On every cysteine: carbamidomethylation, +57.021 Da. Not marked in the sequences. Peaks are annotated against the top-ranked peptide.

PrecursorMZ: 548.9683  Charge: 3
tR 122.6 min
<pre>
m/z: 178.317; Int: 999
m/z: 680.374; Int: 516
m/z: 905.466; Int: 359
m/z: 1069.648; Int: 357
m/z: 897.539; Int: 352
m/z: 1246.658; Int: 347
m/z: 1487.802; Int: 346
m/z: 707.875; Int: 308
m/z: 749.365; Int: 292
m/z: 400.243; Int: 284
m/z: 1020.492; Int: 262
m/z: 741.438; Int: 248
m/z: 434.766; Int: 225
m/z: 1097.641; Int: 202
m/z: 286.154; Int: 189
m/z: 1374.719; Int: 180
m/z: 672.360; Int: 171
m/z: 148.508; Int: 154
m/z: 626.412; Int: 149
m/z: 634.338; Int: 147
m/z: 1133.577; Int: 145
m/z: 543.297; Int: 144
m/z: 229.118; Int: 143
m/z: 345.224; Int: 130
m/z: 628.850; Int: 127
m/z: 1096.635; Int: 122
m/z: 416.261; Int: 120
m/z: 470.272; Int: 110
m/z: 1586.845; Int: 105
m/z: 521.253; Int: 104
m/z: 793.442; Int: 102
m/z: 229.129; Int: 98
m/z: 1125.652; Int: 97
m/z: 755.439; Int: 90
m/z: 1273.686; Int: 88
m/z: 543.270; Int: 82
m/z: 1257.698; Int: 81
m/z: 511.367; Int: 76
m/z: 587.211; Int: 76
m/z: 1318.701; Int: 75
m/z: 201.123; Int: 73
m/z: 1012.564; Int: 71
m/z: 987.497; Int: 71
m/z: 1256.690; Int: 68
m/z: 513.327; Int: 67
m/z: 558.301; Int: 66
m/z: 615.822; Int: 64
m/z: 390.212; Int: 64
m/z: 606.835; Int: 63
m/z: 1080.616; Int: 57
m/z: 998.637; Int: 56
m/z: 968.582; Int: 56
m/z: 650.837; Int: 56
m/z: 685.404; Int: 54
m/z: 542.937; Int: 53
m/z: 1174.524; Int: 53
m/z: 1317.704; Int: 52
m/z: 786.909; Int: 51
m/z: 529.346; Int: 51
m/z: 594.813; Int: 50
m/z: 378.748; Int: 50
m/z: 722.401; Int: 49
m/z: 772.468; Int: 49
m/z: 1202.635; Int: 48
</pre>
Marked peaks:
345.224 y3+ +GLR
416.261 y4+ +A
529.346 y5+ +L
680.374 y12++
400.243 z4+
513.327 z5+ +L
626.412 z6+ +I
741.438 z7+ +D
897.539 z8+ +R
1012.564 z9+ +D
1125.652 z10+ +L
1256.690 z11+ +M
628.850 z11++
672.360 z12++ +S
286.154 b2+ +WV
650.837 b11++
390.212 c3+ +WVS
521.253 c4+ +M
634.338 c5+ +L
749.365 c6+ +D
905.466 c7+ +R
1020.492 c8+ +D
1133.577 c9+ +I
1246.658 c10+ +L
1317.704 c11+ +A
1374.719 c12+ +G
1487.802 c13+ +L
1257.698 z11+H+
543.297 parent-NH3+++
201.123 internal LD-CO
229.118 internal LD
1318.701 c11+ isotope
Possible identities:
#1 WVSMLDRDILAGLR, 99%
Molecular formula: C73H121N21O20S; Calculated monoisotopic mass: 1643.8817 Da; Mass error: +0.8 ppm; Share of listed intensity explained: 57%; Observed mass: 1643.883 Da

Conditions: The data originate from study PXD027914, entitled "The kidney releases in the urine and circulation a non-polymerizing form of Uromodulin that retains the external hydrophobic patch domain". Experimental condition: organism: Homo sapiens; method: Orbitrap Fusion Lumos, trypsin digest, EThcD. The digest was prepared with trypsin. The technique used to fragment the peptides was EThcD.